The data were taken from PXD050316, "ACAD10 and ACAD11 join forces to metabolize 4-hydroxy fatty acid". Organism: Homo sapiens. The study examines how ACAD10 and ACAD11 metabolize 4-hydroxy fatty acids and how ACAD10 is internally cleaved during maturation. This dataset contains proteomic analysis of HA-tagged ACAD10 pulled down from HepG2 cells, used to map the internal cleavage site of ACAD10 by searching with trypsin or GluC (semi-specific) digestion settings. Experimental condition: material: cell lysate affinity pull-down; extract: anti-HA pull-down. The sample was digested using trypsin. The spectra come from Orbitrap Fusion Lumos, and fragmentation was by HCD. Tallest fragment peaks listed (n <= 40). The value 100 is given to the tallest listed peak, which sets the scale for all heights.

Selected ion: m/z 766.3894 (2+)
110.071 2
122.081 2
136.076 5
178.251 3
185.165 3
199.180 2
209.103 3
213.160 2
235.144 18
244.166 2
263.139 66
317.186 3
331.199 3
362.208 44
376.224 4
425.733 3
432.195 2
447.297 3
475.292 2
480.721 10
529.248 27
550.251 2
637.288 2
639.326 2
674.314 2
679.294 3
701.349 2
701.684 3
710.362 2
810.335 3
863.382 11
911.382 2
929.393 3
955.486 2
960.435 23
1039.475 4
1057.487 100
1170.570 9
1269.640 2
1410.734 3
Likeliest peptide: VYVLPPPEEEMTK - secure
Modifications: none | Molecular formula: C70H110N14O22S | Theoretical neutral mass: 1530.7640 Da | Precursor error: +0.2 ppm | Share of listed intensity explained: 88% | Bond coverage: 6 of 12 | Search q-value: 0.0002
Annotation: {"immonium Y": 136.076, "int. VL-CO": 185.165, "int. VL": 213.160, "a2": 235.144, "b2": 263.139, "b3": 362.208, "int. YVL": 376.224, "y7 2+": 432.195, "a4": 447.297, "b4": 475.292, "y8 2+": 480.721, "y9 2+": 529.248, "int. PPPEE": 550.251, "y5": 637.288, "int. PPPEEE": 679.294, "y7": 863.382, "y8": 960.435, "y9-H2O": 1039.475, "y9": 1057.487, "y10": 1170.570, "y11": 1269.640}